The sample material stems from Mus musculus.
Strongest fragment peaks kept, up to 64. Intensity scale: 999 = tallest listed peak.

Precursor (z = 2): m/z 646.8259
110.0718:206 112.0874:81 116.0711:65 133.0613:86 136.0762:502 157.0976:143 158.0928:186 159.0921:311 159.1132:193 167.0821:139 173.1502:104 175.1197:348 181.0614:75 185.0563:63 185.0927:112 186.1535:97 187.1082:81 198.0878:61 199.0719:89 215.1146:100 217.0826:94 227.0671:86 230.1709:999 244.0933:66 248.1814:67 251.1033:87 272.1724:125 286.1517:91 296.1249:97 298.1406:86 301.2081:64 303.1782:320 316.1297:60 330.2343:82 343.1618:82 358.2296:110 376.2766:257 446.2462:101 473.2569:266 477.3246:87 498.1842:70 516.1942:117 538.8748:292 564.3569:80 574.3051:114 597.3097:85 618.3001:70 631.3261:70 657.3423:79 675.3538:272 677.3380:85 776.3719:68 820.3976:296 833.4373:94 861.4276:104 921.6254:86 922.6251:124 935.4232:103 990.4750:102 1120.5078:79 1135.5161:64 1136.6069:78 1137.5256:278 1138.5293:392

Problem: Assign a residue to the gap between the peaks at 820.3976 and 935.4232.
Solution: The observed gap, 115.0256, agrees with the residue mass of asparagine (N) with deamidation, 115.0269.

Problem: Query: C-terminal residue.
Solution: Arginine, R.

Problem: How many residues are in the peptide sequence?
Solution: Length: 9 residues.

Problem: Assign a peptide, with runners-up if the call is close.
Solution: (+229.16)-QN(+0.98)TTWQ(+0.98)AGR - confident, 99%

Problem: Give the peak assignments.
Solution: 112.09 = imm R-NH3, 158.09 = y1-NH3, 159.09 = imm W, 175.12 = y1, 215.11 = y2-NH3, 230.17 = whole tag, 286.15 = y3-NH3, 303.18 = y3, 330.23 = a1, 358.23 = b1, 473.26 = b2, 574.31 = b3, 618.30 = y5, 657.34 = b4-H2O, 675.35 = b4, 820.40 = y7, 833.44 = a5, 861.43 = b5, 935.42 = y8, 990.48 = b6

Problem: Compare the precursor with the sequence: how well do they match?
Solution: m/z (calc) = 646.8253; error = +1.0 ppm.

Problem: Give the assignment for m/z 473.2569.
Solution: For m/z 473.2569, the assignment is b2: the first 2 residues (QN), charge 1+.

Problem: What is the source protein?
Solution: Cathepsin B (Ctsb, P10605), residues 37 to 45.